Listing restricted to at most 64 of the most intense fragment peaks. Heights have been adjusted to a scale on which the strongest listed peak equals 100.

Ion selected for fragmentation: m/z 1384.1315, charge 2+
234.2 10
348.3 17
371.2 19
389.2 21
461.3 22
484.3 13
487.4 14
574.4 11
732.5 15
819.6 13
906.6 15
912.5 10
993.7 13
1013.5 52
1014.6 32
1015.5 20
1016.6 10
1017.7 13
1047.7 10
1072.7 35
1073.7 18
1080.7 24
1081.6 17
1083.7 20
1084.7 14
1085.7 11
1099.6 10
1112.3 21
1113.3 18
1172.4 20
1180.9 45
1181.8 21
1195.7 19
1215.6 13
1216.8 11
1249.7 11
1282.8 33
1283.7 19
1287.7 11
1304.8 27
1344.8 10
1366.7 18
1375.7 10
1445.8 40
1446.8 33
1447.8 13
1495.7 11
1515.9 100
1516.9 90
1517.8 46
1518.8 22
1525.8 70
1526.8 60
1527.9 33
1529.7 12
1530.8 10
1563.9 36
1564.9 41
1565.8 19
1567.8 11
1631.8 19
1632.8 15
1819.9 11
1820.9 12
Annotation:
234.2: y2
348.3: y3
461.3: y4
574.4: y5
732.5: y7
819.6: y8
906.6: y9
993.7: y10
1080.7: y11
1195.7: y12
1282.8: y13
1445.8: y14
1631.8: y15
1819.9: y17
389.2: b4
371.2: b4-H2O
484.3: b5-H2O
1081.6: y11 isotope
1283.7: y13 isotope
1446.8: y14 isotope
1632.8: y15 isotope
1820.9: y17 isotope
Proposed peptides:
  TADTISASGGSSTWYSDSSSSGTIINSK	confident, 99%
Molecular formula: C114H179N31O49
Precursor error: +0.6 ppm
Explained intensity: 28%
Bonds covered: 15 of 27
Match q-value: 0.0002

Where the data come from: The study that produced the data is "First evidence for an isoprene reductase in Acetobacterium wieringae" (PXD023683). The protease used was trypsin. Mass spectrometer: Orbitrap Fusion Lumos. Fragmentation method: HCD. Fragment tolerance: 0.5 m/z.